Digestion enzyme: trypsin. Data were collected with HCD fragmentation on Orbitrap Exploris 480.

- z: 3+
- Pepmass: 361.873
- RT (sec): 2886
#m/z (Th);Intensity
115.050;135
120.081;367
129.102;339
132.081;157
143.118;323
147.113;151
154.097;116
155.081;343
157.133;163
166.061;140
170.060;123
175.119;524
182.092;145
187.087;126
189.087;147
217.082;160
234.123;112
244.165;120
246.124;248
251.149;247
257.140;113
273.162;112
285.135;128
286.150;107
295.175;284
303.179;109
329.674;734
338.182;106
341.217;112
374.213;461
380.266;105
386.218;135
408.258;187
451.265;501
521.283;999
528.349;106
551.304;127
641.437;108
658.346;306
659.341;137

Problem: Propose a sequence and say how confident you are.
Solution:
  QALLHFAQR (prob. 0.99)

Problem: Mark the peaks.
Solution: 521.28 = y4 | 329.67 = y5(2+) | 175.12 = y1 | 374.21 = y3 | 120.08 = immonium F | 658.35 = y5 | 295.18 = b3-18 | 251.15 = LH internal | 408.26 = b4-18 | 182.09 = b2-18 | 386.22 = y6(2+) | 285.14 = HF internal | 257.14 = HF-28 internal | 273.16 = b5-18(2+) | 303.18 = y2 | 286.15 = y2-17

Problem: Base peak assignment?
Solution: You are looking at y4 at m/z 521.283, which corresponds to the last 4 residues (FAQR), charge 1+.

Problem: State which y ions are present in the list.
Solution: y1, y2, y3, y4, y5 and y6.

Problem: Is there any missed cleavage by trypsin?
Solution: None present.

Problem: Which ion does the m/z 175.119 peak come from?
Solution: You are looking at y1 at m/z 175.119, which corresponds to the last residue (R), charge 1+.